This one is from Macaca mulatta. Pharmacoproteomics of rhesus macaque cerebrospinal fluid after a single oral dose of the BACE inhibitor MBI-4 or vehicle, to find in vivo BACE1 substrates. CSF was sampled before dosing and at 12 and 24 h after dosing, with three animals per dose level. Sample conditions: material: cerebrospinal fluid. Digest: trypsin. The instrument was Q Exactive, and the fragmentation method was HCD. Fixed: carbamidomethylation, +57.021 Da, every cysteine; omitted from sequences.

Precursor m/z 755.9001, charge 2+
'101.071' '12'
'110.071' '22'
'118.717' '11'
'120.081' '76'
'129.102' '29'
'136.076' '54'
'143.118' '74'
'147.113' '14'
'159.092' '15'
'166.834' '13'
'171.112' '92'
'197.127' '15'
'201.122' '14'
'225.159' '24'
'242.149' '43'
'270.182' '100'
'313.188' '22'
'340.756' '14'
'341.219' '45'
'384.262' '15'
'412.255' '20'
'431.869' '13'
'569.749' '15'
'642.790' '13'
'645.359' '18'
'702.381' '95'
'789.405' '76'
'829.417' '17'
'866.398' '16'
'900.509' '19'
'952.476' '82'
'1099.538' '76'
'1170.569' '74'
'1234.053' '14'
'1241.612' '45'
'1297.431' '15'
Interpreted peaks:
| m/z | ion |
|---|---|
| 147.113 | y1 +K |
| 645.359 | y6 |
| 702.381 | y7 +G |
| 789.405 | y8 +S |
| 952.476 | y9 +Y |
| 1099.538 | y10 +F |
| 1170.569 | y11 +A |
| 1241.612 | y12 +A |
| 171.112 | b2 +GI |
| 270.182 | b3 +V |
| 341.219 | b4 +A |
| 412.255 | b5 +A |
| 129.102 | y1-18 |
| 143.118 | a2 |
| 384.262 | a5 |
| 201.122 | internal SL |
| 242.149 | internal VAA |
| 120.081 | imm. F |
| 136.076 | imm. Y |
First choice: GIVAAFYSGPSLSNK, probability 0.99
Precursor error: +1.9 ppm
Share of listed intensity explained: 79%
Bond coverage: 9 of 14
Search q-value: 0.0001